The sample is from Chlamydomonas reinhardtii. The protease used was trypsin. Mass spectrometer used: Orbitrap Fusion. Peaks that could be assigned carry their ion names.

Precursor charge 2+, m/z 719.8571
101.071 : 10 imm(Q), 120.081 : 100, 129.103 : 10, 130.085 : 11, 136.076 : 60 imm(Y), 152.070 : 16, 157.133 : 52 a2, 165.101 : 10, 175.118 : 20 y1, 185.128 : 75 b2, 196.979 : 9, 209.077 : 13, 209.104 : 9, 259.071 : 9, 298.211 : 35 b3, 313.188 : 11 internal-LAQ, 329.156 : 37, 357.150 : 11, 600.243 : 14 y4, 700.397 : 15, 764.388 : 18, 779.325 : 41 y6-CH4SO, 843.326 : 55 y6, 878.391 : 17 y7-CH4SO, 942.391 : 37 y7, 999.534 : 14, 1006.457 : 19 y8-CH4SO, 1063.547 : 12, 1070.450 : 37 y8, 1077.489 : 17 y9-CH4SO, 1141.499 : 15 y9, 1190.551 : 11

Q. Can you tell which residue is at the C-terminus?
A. R = arginine.

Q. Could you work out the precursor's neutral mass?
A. 1437.700 Da, where the mass equals 2 times (m/z − 1.00728).

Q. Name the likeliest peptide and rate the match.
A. AILAQVNEYM(ox)DR (prob. 0.90)

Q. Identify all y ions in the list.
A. y1, y4, y6, y7, y8 and y9.

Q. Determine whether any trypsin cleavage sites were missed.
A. Missed sites: 0.

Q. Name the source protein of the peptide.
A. Protein kinase domain-containing protein (CHLRE_06g301350v5, A0A2K3DQY5), residues 317 to 328.